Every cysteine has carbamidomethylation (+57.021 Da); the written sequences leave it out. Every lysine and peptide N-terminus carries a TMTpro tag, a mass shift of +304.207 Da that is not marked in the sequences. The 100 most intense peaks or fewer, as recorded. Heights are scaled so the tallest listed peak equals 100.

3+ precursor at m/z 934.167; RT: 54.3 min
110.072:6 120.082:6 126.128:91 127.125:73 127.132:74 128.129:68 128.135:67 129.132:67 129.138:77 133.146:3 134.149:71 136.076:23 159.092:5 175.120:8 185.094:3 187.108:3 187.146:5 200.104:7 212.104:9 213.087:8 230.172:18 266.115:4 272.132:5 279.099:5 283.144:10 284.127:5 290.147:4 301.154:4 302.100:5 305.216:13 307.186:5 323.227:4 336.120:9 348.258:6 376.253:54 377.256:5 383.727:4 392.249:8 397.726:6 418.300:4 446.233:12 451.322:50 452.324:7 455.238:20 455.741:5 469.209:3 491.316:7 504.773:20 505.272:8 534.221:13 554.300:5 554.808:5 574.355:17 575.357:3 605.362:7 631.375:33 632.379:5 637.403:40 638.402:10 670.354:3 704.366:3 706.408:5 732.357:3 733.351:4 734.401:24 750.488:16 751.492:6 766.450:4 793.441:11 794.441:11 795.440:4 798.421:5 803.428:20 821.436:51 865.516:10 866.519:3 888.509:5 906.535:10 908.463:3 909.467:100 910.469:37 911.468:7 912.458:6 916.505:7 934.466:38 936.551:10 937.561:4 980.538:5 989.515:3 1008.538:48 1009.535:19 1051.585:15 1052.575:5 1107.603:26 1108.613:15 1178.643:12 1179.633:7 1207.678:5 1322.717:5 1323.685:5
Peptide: APTGYDVVAQTADGVDADLWK
Estimated probability: 99%
Mods: only the fixed ones; Elemental formula: C113[13C]14H196N26[15N]4O40; Calculated monoisotopic mass: 2799.4576 Da; Cleavages seen: 15 of 20; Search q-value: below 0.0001; From protein: Multivesicular body subunit 12B (Mvb12b, Q6KAU4); Measured neutral mass: 2799.479 Da; Residues whose order the peaks leave open: P2-T3, Q10-D13, G14-V15
What each peak is:
reporter 126.128
reporter 127.125
reporter 127.132
reporter 128.129
reporter 128.135
reporter 129.132
reporter 129.138
reporter 133.146
reporter 134.149
immonium Y 136.076
immonium W 159.092
int. AQ 200.104
int. YD 279.099
int. AQT-H2O 283.144
int. AQT 301.154
int. DAD 302.100
tag ion 305.216
int. GYD 336.120
a1 348.258
b1 376.253
b1 13C 377.256
y1 451.322
y1 13C 452.324
int. PTGYD 534.221
b3 574.355
b3 13C 575.357
b4 631.375
b4 13C 632.379
y2 637.403
y2 13C 638.402
y3 750.488
y3 13C 751.492
a5 766.450
b5 794.441
b5 13C 795.440
y4 865.516
y4 13C 866.519
b6 909.467
b6 13C 910.469
b6 13C2 911.468
y5 936.551
y5 13C 937.561
a7 980.538
b7 1008.538
b7 13C 1009.535
y6 1051.585
b8 1107.603
b8 13C 1108.613
b9 1178.643
y8 1207.678

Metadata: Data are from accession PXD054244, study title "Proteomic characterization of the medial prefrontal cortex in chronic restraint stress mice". Biological source: Mus musculus. The sample: material: medial prefrontal cortex. For digestion, trypsin was used. The peptides were measured on Orbitrap Fusion Lumos.